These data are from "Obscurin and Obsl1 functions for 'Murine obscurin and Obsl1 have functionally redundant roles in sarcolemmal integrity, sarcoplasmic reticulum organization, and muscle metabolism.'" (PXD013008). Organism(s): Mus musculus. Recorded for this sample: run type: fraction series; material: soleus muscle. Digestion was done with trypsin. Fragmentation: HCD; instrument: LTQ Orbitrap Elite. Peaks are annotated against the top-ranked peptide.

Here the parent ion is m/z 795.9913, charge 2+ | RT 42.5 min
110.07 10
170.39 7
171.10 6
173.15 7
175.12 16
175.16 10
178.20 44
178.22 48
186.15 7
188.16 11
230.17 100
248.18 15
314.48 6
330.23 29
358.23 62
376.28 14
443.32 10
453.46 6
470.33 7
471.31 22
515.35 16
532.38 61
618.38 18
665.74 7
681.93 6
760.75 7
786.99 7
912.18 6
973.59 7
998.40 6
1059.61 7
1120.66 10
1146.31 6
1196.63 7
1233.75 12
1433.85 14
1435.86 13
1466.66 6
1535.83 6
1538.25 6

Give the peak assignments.
175.12  y1
230.17  cleaved tag
330.23  a1
358.23  b1
443.32  a2
471.31  b2
515.35  y2-NH3
532.38  y2
618.38  b3
786.99  parent-H2O^2
973.59  y7
1059.61  b8
1120.66  y8
1233.75  y9

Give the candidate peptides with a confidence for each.
[TMT6plex]-QIFLGGVDK[TMT6plex]R, probability 0.99

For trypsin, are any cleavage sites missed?
1 missed, following K9.

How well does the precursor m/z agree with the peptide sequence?
From the calculated m/z, 795.9902, an error of +1.3 ppm follows.

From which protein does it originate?
ADP/ATP translocase 2 (Slc25a5, P51881), residues 97 to 106.

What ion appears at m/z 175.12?
m/z 175.12 = y1; the last residue (R), charge 1+.